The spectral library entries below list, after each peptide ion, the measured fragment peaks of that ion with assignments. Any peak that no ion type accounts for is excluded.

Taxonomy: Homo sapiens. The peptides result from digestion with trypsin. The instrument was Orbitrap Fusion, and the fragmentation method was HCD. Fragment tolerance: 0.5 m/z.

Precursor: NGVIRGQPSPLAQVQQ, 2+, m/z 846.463
129.1	507	y1-18
147.1	772	y1
257.1	690	y2-18
275.2	480	y2
573.5	388	y5
596.0	524	b12^2
725.4	935	b7
837.4	748	precursor-18^2
909.5	999	b9
1119.7	472	b11
1190.7	588	b12
1191.6	548	b12 M+1
1318.7	663	b13
1389.8	532	a14
1417.8	434	b14
ID confidence: very high

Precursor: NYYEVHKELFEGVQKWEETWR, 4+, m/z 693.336
136.1	416	imm. Y
157.1	96	y1-18
159.1	69	imm. W
175.2	103	y1
250.2	521	a2
278.1	101	b2
361.2	41	y2
441.2	74	b3
462.3	81	y3
591.3	151	y4
659.7	141	y10^2
701.6	283	y16^3
720.4	198	y5
734.8	193	y17^3
777.8	262	y18^3
832.2	999	y19^3
886.4	175	y20^3
906.5	420	y6
907.5	230	y6 M+1
919.1	235	y14^2
983.4	320	y15^2
1034.7	211	y7
1035.6	115	y7 M+1
1051.8	140	y16^2
1101.5	79	y17^2
1145.6	44	y8-17
1162.6	82	y8
ID confidence: very high